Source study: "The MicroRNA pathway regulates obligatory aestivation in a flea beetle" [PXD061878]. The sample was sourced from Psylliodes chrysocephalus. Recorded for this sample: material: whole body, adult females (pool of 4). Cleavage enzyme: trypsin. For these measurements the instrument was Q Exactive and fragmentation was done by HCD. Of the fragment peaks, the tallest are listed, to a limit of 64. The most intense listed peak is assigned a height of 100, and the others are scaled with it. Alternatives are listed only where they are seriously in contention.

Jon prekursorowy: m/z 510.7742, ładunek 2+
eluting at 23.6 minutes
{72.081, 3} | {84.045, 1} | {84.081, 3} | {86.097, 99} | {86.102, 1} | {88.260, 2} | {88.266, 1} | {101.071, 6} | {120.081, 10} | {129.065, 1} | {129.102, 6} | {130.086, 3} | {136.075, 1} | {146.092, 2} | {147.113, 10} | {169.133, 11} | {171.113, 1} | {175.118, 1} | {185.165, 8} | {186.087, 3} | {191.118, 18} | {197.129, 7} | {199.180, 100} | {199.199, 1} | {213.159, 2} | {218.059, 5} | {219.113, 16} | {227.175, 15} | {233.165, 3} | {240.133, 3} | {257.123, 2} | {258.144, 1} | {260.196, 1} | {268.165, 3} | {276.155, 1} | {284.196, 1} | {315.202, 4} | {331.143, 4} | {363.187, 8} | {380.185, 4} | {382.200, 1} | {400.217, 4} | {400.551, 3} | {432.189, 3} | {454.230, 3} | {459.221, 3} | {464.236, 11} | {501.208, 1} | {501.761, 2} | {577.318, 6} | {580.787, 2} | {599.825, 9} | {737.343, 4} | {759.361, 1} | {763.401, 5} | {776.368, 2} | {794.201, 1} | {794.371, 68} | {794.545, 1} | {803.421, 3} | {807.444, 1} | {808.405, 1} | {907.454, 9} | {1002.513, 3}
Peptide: LIGC(+57.02)ITSEK [0.99]
Mods: carbamidomethylation on C4
Formula: C43H77N11O15S
Error: +1.7 ppm
Explained intensity: 69%
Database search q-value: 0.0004
Precursor neutral mass: 1019.534 Da
Stretches of unproven order: none
Fragment matches: 147.113 = y1, 276.155 = y2, 363.187 = y3, 464.236 = y4, 577.318 = y5, 737.343 = y6, 794.371 = y7, 907.454 = y8, 454.230 = y8^2+, 227.175 = b2, 284.196 = b3, 129.102 = y1-H2O, 130.086 = y1-NH3, 258.144 = y2-H2O, 199.180 = a2, 171.113 = int IG, 218.059 = int GC(+57.02), 331.143 = int IGC(+57.02), 432.189 = int GC(+57.02)IT, 84.045 = imm E-H2O, 84.081 = imm K-NH3, 86.097 = imm L/I